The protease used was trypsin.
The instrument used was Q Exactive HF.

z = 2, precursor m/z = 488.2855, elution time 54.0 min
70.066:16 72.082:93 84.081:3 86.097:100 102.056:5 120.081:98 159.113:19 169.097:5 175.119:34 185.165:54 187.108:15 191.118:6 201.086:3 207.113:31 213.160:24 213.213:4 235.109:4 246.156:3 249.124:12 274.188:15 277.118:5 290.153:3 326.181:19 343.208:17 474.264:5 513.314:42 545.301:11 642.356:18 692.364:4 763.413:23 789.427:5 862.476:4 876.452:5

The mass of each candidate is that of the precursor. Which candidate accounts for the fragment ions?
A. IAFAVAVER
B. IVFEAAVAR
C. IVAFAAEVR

IVAFAAEVR, candidate C. How many b and y ions match? 3 for A, 5 for B and 8 for C.

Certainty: 99%
Ion assignments: {"imm V": 72.082, "imm L/I": 86.097, "imm E": 102.056, "imm F": 120.081, "y1": 175.119, "a2": 185.165, "internal-AE": 201.086, "b2": 213.160, "y2": 274.188, "y4": 474.264, "y5": 545.301, "y6": 692.364, "y7": 763.413, "y8": 862.476}
Probable co-eluting peptide: VSFEGLPAR/2 at m/z 488.27, with b2 187.108, y2 246.156, y3 343.208, y5 513.314, y6 642.356, y7 789.427, y8 876.452